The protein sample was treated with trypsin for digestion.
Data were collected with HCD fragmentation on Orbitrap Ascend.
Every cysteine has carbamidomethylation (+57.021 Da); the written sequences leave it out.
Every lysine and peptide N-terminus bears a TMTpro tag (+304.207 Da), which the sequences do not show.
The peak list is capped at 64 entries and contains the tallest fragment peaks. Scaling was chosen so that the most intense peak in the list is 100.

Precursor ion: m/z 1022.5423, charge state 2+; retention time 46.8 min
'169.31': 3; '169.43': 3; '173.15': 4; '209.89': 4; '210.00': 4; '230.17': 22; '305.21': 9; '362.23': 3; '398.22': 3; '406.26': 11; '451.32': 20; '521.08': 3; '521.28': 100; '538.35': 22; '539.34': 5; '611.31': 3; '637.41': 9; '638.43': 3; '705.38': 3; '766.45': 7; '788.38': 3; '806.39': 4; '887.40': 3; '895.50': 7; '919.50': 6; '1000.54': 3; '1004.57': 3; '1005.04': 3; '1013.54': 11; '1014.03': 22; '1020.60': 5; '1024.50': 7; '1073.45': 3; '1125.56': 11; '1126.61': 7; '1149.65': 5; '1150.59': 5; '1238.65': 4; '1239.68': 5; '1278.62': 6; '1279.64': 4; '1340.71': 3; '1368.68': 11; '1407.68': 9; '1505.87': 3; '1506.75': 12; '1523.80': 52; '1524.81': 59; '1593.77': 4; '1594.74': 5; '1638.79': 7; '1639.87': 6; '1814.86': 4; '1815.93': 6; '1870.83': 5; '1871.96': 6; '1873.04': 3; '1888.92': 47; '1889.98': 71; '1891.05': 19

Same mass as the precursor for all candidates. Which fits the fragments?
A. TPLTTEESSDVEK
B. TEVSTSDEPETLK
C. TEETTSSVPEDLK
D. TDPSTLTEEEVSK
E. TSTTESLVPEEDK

TDPSTLTEEEVSK, choice D.

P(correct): 99%
Fragment ions:
521.28	b(2)+
1524.81	y(11)+ iso1
1523.80	y(11)+
1014.03	precursor-NH3++
538.35	y(2)+
451.32	y(1)+
1506.75	b(11)+
406.26	b(1)+
1013.54	precursor-H2O++
637.41	y(3)+
1407.68	b(10)+
305.21	cleaved tag
895.50	y(5)+
766.45	y(4)+
919.50	b(6)+
1278.62	b(9)+
1593.77	b(12)+
1238.65	y(8)+
705.38	b(4)+